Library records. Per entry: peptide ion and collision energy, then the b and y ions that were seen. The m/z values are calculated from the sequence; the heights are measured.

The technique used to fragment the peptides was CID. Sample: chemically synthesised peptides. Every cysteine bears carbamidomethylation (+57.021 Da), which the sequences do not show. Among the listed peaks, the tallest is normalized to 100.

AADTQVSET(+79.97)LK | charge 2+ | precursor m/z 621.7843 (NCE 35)
  258.1085 12 (b3)
  260.1969 7 (y2)
  329.1464 3 (y5 2+)
  359.1561 19 (b4)
  378.6806 2 (y6 2+)
  441.2109 21 (y3)
  442.7099 13 (y7 2+)
  487.2147 29 (b5)
  493.2337 12 (y8 2+)
  550.7472 35 (y9 2+)
  570.2535 16 (y4)
  586.2831 57 (b6)
  657.2855 100 (y5)
  673.3151 7 (b7)
  756.3539 71 (y6)
  802.3577 14 (b8)
  884.4125 10 (y7)
  983.3718 3 (b9)
  985.4601 14 (y8)
  1096.4558 6 (b10)
  1100.4871 11 (y9)

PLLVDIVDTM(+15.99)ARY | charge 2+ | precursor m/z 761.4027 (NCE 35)
  324.2282 27 (b3)
  338.1823 6 (y2)
  409.2194 12 (y3)
  423.2966 20 (b4)
  492.7446 16 (y8 2+)
  538.3235 37 (b5)
  550.2581 2 (y9 2+)
  556.2548 12 (y4)
  599.7922 6 (y10 2+)
  651.4076 41 (b6)
  656.3343 4 (y11 2+)
  657.3025 37 (y5)
  670.8658 100 (b12 2+)
  712.8763 6 (y12 2+)
  750.4760 14 (b7)
  772.3294 47 (y6)
  865.5029 18 (b8)
  871.3978 92 (y7)
  966.5506 6 (b9)
  984.4819 43 (y8)
  1099.5088 86 (y9)
  1113.5861 6 (b10)
  1184.6232 4 (b11)
  1198.5773 41 (y10)
  1311.6613 29 (y11)

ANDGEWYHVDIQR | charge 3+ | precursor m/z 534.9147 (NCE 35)
  186.0873 7 (b2)
  301.1143 6 (b3)
  358.1357 11 (b4)
  384.2116 10 (y6 2+)
  416.2616 4 (y3)
  465.7432 23 (y7 2+)
  487.1783 3 (b5)
  558.7829 29 (y8 2+)
  623.3042 14 (y9 2+)
  630.3569 3 (y5)
  651.8149 25 (y10 2+)
  673.2576 2 (b6)
  709.3284 100 (y11 2+)
  766.3499 8 (y12 2+)
  767.4158 2 (y6)

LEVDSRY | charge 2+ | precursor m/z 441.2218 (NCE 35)
  182.0812 2 (y1)
  243.1339 60 (b2)
  320.1585 2 (y5 2+)
  342.2024 8 (b3)
  350.6848 2 (b6 2+)
  425.2143 12 (y3)
  457.2293 3 (b4)
  540.2413 27 (y4)
  639.3097 100 (y5)
  700.3624 3 (b6)
  768.3522 4 (y6)

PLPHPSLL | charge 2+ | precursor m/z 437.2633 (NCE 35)
  132.1019 6 (y1)
  211.1441 31 (b2)
  245.1860 11 (y2)
  308.1969 2 (b3)
  315.1739 9 (b6 2+)
  332.2180 3 (y3)
  371.7159 26 (b7 2+)
  388.7369 2 (y7 2+)
  429.2708 99 (y4)
  445.2558 42 (b4)
  542.3085 2 (b5)
  566.3297 2 (y5)
  629.3406 11 (b6)
  663.3824 100 (y6)
  742.4246 19 (b7)
  776.4665 4 (y7)

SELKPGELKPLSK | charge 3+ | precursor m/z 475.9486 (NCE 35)
  217.0819 16 (b2)
  234.1448 3 (y2)
  330.1660 3 (b3)
  343.2340 33 (y6 2+)
  436.2660 1 (y8 2+)
  444.2816 37 (y4)
  458.2609 12 (b4)
  484.7924 38 (y9 2+)
  540.3084 5 (b10 2+)
  548.8398 15 (y10 2+)
  572.3766 5 (y5)
  596.8505 14 (b11 2+)
  605.3819 100 (y11 2+)
  640.3665 5 (b12 2+)
  669.9032 5 (y12 2+)
  685.4607 3 (y6)
  741.3777 18 (b7)
  854.4618 7 (b8)
  871.5247 1 (y8)
  968.5775 16 (y9)
  982.5568 1 (b9)

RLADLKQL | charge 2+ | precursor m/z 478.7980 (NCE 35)
  260.1605 14 (y2)
  270.1924 3 (b2)
  341.2296 3 (b3)
  349.2214 2 (b6 2+)
  388.2554 4 (y3)
  413.2507 30 (b7 2+)
  456.2565 68 (b4)
  501.3395 24 (y4)
  569.3406 20 (b5)
  616.3665 1 (y5)
  697.4355 100 (b6)

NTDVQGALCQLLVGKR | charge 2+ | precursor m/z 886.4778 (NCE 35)
  303.2139 2 (y2)
  331.1248 9 (b3)
  360.2354 32 (y3)
  430.1932 9 (b4)
  459.3038 22 (y4)
  487.2842 1 (y8 2+)
  543.8262 2 (y9 2+)
  558.2518 5 (b5)
  572.3879 28 (y5)
  579.3448 2 (y10 2+)
  607.8555 9 (y11 2+)
  615.2733 4 (b6)
  671.8848 19 (y12 2+)
  685.4719 17 (y6)
  686.3104 12 (b7)
  721.4190 52 (y13 2+)
  778.9325 40 (y14 2+)
  799.3945 8 (b8)
  813.5305 20 (y7)
  829.4564 10 (y15 2+)
  959.4251 3 (b9)
  973.5612 62 (y8)
  1086.6453 59 (y9)
  1087.4836 33 (b10)
  1157.6824 23 (y10)
  1200.5677 9 (b11)
  1214.7037 100 (y11)
  1313.6519 8 (b12)
  1342.7623 48 (y12)
  1412.7202 13 (b13)
  1441.8308 5 (y13)
  1469.7417 1 (b14)
  1556.8577 3 (y14)
  1597.8367 3 (b15)

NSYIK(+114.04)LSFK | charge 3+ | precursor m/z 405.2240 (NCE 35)
  147.1128 5 (y1)
  191.1103 1 (y3 2+)
  202.0822 12 (b2)
  247.6523 5 (y4 2+)
  294.1812 12 (y2)
  360.6874 19 (b5 2+)
  365.1456 49 (b3)
  368.7213 55 (y5 2+)
  381.2133 51 (y3)
  417.2294 10 (b6 2+)
  425.2633 25 (y6 2+)
  460.7455 9 (b7 2+)
  478.2296 26 (b4)
  494.2973 59 (y4)
  506.7949 50 (y7 2+)
  534.2797 4 (b8 2+)
  550.3110 100 (y8 2+)
  720.3675 2 (b5)
  736.4352 2 (y5)

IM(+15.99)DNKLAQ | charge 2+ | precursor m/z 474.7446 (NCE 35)
  147.0764 24 (y1)
  218.1135 18 (y2)
  261.1267 25 (b2)
  331.1976 5 (y3)
  366.1915 3 (b6 2+)
  376.1537 9 (b3)
  401.7100 5 (b7 2+)
  418.2025 31 (y7 2+)
  459.2926 7 (y4)
  490.1966 3 (b4)
  573.3355 12 (y5)
  618.2916 8 (b5)
  688.3624 98 (y6)
  731.3756 27 (b6)
  802.4128 100 (b7)
  835.3978 16 (y7)

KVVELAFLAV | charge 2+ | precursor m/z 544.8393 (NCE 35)
  189.1234 8 (y2)
  302.2074 5 (y3)
  327.2391 4 (b3)
  449.2758 16 (y4)
  450.7813 26 (b8 2+)
  456.2816 6 (b4)
  486.2999 100 (b9 2+)
  520.3130 10 (y5)
  569.3657 14 (b5)
  633.3970 3 (y6)
  640.4028 22 (b6)
  762.4396 3 (y7)
  787.4713 16 (b7)
  900.5553 38 (b8)
  971.5924 23 (b9)